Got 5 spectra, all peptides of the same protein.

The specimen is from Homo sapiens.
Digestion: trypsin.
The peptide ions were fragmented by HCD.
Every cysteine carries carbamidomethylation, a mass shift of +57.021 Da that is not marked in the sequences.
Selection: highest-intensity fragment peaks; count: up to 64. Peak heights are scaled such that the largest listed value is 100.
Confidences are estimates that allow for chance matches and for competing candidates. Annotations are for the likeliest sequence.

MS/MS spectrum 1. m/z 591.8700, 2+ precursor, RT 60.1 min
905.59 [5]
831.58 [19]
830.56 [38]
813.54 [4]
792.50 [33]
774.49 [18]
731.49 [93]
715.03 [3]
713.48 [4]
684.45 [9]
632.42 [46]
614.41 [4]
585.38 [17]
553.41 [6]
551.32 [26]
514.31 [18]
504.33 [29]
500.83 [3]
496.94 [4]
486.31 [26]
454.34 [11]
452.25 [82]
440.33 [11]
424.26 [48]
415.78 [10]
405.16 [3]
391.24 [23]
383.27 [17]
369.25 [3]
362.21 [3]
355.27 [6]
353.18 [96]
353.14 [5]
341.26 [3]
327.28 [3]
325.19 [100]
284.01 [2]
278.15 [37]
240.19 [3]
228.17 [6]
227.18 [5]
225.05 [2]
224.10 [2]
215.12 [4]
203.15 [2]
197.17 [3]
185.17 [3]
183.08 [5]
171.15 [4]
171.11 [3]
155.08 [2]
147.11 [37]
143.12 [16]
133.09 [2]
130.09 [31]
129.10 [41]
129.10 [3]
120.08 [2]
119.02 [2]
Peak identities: 147.11 (y1), 278.15 (y2), 391.24 (y3), 504.33 (y4), 632.42 (y5), 731.49 (y6), 830.56 (y7), 415.78 (y7^2+), 500.83 (y9^2+), 183.08 (b2), 353.18 (b4), 452.25 (b5), 551.32 (b6), 792.50 (b8), 905.59 (b9), 129.10 (y1-18), 130.09 (y1-17), 486.31 (y4-18), 813.54 (y7-17), 774.49 (b8-18), 155.08 (a2), 325.19 (a4), 424.26 (a5), 143.12 (internal GL-28), 171.11 (internal GL), 227.18 (internal LL), 228.17 (internal VK), 341.26 (internal VKL), 355.27 (internal KLL), 369.25 (internal GLVV), 440.33 (internal LVVK), 454.34 (internal VKLL)
Interpretation: (pyro)-QAGLVVKLLMK
Estimated probability: 99%
Alternatives: none

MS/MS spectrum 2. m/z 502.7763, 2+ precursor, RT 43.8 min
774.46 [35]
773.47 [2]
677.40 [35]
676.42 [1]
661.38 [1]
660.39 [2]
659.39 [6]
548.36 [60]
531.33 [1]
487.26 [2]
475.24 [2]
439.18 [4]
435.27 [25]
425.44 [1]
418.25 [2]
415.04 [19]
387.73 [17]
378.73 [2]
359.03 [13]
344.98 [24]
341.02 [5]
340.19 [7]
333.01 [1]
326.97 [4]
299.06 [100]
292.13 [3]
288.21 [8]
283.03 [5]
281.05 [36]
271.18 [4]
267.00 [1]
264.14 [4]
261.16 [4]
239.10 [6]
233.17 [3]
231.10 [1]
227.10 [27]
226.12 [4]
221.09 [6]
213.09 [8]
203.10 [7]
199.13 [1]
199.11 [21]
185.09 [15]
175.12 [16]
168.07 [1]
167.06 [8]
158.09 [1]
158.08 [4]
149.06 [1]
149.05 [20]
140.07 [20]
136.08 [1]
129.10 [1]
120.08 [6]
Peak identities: 175.12 (y1), 288.21 (y2), 435.27 (y3), 548.36 (y4), 677.40 (y5), 774.46 (y6), 387.73 (y6^2+), 231.10 (b2), 158.09 (y1-17), 271.18 (y2-17), 418.25 (y3-17), 531.33 (y4-17), 213.09 (b2-18), 439.18 (b4-18), 203.10 (a2), 340.19 (internal PQ(deam)L), 487.26 (internal PQ(deam)LF), 120.08 (immonium F)
Interpretation: ETPQ(deam)LFLR
Estimated probability: 99%
Alternatives: none

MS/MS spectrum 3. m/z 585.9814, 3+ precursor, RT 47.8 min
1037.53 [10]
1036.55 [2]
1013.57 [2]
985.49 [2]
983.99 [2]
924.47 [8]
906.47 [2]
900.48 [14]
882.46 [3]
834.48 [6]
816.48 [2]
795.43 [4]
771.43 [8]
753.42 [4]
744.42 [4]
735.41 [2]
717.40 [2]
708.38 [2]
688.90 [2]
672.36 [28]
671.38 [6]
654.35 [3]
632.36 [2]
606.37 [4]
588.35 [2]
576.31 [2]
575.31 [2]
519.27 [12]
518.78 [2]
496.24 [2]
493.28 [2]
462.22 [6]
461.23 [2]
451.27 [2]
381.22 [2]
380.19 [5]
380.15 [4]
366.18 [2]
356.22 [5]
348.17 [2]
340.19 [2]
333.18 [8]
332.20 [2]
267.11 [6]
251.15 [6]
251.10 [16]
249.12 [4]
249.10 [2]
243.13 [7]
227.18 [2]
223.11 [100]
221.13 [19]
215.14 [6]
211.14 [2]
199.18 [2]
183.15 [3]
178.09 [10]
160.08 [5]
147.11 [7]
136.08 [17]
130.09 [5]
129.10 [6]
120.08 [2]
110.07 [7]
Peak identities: 147.11 (y1), 333.18 (y3), 462.22 (y4), 672.36 (y6), 771.43 (y7), 900.48 (y8), 1037.53 (y9), 519.27 (y9^2+), 632.36 (y11^2+), 688.90 (y12^2+), 753.42 (y13^2+), 251.10 (b2), 380.15 (b3), 985.49 (b8), 129.10 (y1-18), 130.09 (y1-17), 654.35 (y6-18), 882.46 (y8-18), 744.42 (y13-18^2+), 223.11 (a2), 183.15 (internal PI-28), 199.18 (internal IL-28), 211.14 (internal PI), 215.14 (internal EI-28), 227.18 (internal IL), 243.13 (internal EI), 249.10 (internal HE-18), 251.15 (internal LH), 267.11 (internal HE), 340.19 (internal PIE), 348.17 (internal HEV-18), 356.22 (internal EIL), 366.18 (internal HEV), 380.19 (internal LHE), 493.28 (internal LLHE), 110.07 (immonium H), 136.08 (immonium Y)
Interpretation: SYEILLHEVPIEGQ(deam)K
Estimated probability: 99%
Alternatives: none

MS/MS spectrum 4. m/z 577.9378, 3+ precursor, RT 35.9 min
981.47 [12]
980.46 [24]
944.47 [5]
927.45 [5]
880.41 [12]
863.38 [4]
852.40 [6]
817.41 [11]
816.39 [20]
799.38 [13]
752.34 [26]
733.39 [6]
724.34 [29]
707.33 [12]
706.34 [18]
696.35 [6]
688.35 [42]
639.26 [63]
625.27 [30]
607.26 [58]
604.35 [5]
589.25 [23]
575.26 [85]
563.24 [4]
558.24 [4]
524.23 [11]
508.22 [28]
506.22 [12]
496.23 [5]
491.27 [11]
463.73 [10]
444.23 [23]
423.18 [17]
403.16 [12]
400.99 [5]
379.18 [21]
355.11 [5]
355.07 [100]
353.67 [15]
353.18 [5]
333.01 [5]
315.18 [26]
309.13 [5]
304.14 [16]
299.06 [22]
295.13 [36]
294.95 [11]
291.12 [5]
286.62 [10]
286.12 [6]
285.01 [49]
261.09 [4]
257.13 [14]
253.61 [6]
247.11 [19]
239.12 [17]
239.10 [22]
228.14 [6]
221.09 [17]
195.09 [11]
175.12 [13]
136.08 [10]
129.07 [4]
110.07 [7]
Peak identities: 175.12 (y1), 379.18 (y3), 508.22 (y4), 639.26 (y5), 752.34 (y6), 880.41 (y7), 195.09 (b2), 309.13 (b3), 423.18 (b4), 524.23 (b5), 625.27 (b6), 724.34 (b7), 852.40 (b8), 980.46 (b9), 315.18 (y3-64), 444.23 (y4-64), 575.26 (y5-64), 688.35 (y6-64), 863.38 (y7-17), 944.47 (y8-64), 291.12 (b3-18), 506.22 (b5-18), 253.61 (b5-18^2+), 607.26 (b6-18), 304.14 (b6-18^2+), 706.34 (b7-18), 707.33 (b7-17), 353.67 (b7-18^2+), 496.23 (a5), 696.35 (a7), 110.07 (immonium H)
Interpretation: HGNNTTVQQIMEGM(ox)R
Estimated probability: 99%
Alternatives: none

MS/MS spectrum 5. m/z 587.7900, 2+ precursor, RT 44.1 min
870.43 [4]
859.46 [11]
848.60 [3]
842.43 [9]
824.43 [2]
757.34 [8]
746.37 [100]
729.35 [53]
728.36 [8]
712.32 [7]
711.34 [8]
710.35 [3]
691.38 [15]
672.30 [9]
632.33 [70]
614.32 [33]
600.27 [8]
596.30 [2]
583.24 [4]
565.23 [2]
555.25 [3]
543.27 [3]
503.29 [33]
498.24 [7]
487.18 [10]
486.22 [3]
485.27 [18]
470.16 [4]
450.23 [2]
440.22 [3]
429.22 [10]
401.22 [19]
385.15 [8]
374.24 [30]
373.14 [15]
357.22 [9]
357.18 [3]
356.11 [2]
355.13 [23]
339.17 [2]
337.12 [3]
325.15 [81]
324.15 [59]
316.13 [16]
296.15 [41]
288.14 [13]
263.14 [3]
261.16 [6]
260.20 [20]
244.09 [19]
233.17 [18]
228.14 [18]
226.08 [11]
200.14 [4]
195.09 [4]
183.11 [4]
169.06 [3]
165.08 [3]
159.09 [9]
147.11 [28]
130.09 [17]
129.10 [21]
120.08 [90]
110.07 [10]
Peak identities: 147.11 (y1), 260.20 (y2), 374.24 (y3), 503.29 (y4), 632.33 (y5), 746.37 (y6), 859.46 (y7), 169.06 (b2), 316.13 (b3), 429.22 (b4), 672.30 (b6), 129.10 (y1-18), 130.09 (y1-17), 357.22 (y3-17), 485.27 (y4-18), 614.32 (y5-18), 728.36 (y6-18), 729.35 (y6-17), 842.43 (y7-17), 288.14 (a3), 401.22 (a4), 200.14 (internal LN-28), 226.08 (internal NE-18), 228.14 (internal LN), 233.17 (internal FL-28), 244.09 (internal NE), 261.16 (internal FL), 339.17 (internal LNE-18), 355.13 (internal NEE-18), 357.18 (internal LNE), 373.14 (internal NEE), 486.22 (internal LNEE), 487.18 (internal NEEN), 120.08 (immonium F)
Interpretation: (pyro)-QGFLNEENLK
Estimated probability: 90%
Alternatives: none

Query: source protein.
Krev interaction trapped protein 1 (KRIT1, O00522).

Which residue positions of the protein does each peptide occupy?
SYEILLHEVPIEGQK (32-46), HGNNTTVQQIMEGMR (438-452), ETPQLFLR (502-509), QGFLNEENLK (573-582), QAGLVVKLLMK (714-724).

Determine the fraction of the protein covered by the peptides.
covered=59; length=736 residues; coverage=8%